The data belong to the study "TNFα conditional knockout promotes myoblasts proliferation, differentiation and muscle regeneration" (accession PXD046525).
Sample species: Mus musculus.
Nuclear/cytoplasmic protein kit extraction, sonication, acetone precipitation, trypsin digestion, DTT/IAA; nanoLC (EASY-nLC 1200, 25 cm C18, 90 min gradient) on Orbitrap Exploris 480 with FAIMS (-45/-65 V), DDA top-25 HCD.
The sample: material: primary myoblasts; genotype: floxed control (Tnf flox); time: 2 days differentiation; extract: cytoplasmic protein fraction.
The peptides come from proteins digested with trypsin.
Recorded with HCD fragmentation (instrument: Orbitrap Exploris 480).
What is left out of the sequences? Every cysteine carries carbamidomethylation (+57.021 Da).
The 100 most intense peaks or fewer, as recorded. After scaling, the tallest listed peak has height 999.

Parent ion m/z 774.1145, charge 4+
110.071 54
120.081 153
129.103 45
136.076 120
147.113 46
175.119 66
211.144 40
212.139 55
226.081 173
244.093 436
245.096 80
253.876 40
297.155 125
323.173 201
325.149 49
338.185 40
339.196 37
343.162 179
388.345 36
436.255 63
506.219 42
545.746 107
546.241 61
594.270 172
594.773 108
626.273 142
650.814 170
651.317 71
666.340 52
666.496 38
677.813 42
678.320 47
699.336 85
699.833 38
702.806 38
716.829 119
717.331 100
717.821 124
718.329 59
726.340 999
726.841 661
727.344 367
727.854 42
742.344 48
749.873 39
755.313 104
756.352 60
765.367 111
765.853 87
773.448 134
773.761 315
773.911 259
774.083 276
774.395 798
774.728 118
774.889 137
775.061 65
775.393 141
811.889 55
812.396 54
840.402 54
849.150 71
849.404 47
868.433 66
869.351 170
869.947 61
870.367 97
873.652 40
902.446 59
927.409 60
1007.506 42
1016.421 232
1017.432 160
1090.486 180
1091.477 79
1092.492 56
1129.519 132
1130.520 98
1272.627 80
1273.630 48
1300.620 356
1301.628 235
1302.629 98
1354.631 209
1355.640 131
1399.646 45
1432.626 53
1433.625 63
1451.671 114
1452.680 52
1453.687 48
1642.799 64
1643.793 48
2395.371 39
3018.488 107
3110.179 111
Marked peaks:
immonium F: 120.08
immonium Y: 136.08
y1: 175.12
internal PL: 211.14
b2-H2O: 226.08
b2: 244.09
b2 isotope: 245.10
internal PPQ: 323.17
b3-H2O: 325.15
y2: 338.19
b3: 343.16
internal LPPQ: 436.26
y4: 626.27
y10(2+): 677.81
y10(2+) isotope: 678.32
b13(2+): 716.83
b13(2+) isotope: 717.33
y11-NH3(2+): 717.82
y11-NH3(2+) isotope: 718.33
y11(2+): 726.34
y11(2+) isotope: 726.84
y11(2+) 2nd isotope: 727.34
y5: 755.31
b14-H2O(2+): 756.35
y6: 869.35
b8: 927.41
y7: 1016.42
y7 isotope: 1017.43
y8: 1129.52
y8 isotope: 1130.52
y10: 1354.63
y10 isotope: 1355.64
b13: 1432.63
b13 isotope: 1433.63
y11: 1451.67
y11 isotope: 1452.68
y11 2nd isotope: 1453.69
b15: 1642.80
b15 isotope: 1643.79
Leading candidate: ENVPEDSRPSTGYPLPPQIFNECQYR
Confidence: 99%
Modifications: only the fixed ones
Explained intensity: 50%
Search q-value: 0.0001
From protein: Adapter Sh3bgrl (Sh3bgrl, Q9JJU8)
Location: 51-76
Taxon: Mus musculus
Observed mass: 3092.429 Da